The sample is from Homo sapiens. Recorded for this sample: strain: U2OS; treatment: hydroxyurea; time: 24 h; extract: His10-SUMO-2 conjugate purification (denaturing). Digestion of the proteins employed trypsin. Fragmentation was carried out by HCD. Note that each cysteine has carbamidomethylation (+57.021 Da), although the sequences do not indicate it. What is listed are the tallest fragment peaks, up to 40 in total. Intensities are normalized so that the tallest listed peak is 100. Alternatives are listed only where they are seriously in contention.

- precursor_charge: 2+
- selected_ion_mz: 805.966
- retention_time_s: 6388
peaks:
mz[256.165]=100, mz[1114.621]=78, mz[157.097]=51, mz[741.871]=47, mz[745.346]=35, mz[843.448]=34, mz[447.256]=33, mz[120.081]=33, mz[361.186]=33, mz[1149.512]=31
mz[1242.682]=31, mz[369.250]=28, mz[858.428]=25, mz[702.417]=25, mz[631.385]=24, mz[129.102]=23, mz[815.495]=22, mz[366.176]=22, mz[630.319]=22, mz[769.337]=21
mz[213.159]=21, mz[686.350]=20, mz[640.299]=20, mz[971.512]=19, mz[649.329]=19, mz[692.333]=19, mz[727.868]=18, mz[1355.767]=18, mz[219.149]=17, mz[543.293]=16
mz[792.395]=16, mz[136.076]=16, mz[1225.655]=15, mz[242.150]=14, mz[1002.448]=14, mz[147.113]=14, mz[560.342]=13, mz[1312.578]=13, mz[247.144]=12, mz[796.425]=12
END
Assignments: 147.11 -> y(1) +K, 447.26 -> y(4) +TQA, 560.34 -> y(5) +L, 631.39 -> y(6) +A, 702.42 -> y(7) +A, 815.50 -> y(8) +L, 1114.62 -> y(11) +GNQ, 1242.68 -> y(12) +Q, 1355.77 -> y(13) +L, 157.10 -> b(1) +[Carbamyl]-I, 256.17 -> b(2) +V, 369.25 -> b(3) +L, 796.43 -> b(7), 1225.66 -> y(12)-17, 129.10 -> a(1), 213.16 -> int VL, 242.15 -> int LQ
Suggested sequence: [Carbamyl]-IVLQGNQLAALTQAK
Estimated probability: 99%
Other candidates: n/a
Mods: carbamylation on the N-terminus | Chemical formula: C70H123N21O22 | Intensity explained: 50% | From protein: Chromodomain-helicase-DNA-binding protein 8 (CHD8, Q9HCK8) | Location: 314-328 | Protein's organism: Homo sapiens | Observed mass: 1609.917 Da | Residues whose order the peaks leave open: G5-Q7, T12-A14